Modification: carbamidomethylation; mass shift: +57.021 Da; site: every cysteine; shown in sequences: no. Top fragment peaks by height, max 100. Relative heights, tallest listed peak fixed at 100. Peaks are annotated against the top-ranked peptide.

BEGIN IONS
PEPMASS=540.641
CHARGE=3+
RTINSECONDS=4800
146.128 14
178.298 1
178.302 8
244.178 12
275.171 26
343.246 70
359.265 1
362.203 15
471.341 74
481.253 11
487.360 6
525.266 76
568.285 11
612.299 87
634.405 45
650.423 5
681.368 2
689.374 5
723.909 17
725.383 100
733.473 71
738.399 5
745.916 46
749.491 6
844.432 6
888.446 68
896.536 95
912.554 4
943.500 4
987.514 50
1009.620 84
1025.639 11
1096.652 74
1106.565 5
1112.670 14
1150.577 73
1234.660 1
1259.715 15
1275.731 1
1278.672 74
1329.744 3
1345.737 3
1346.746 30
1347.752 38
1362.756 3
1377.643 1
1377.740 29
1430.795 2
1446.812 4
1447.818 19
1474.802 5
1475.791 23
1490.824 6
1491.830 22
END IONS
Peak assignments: 725.383: c6, 896.536: z7, 612.299: c5, 1009.620: z8, 525.266: c4, 1096.652: z9, 1278.672: c10, 471.341: z4, 1150.577: c9, 733.473: z6, 343.246: z3, 888.446: c7, 987.514: c8, 745.916: c12++, 634.405: z5, 1347.752: z11+H, 1346.746: z11, 1377.740: c11, 275.171: c2, 1475.791: z12, 362.203: c3, 1259.715: z10, 146.128: c1, 1112.670: y9, 244.178: z2, 1025.639: y8, 749.491: y6, 487.360: y4, 1490.824: c12, 689.374: c11++, 738.399: z12++, 650.423: y5, 912.554: y7, 359.265: y3, 1275.731: y10
Interpretation: KESYSIYVYKVLK
Probability correct: 99%
Elemental formula: C78H122N16O21
Matched intensity: 91%
Bonds covered: 12 of 12

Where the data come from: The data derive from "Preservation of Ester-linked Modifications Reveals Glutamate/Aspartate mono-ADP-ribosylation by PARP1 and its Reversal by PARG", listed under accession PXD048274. This sample is of Homo sapiens origin. Sample conditions: strain: U2OS; material: cells; genotype: HPF1 knockout; treatment: hydrogen peroxide; dose: 2 mM; time: 10 min; extract: whole cell lysate, mono-ADP-ribose peptide enrichment. Peptides were generated by digestion with trypsin. Spectra were recorded on Orbitrap Fusion Lumos using ETD fragmentation.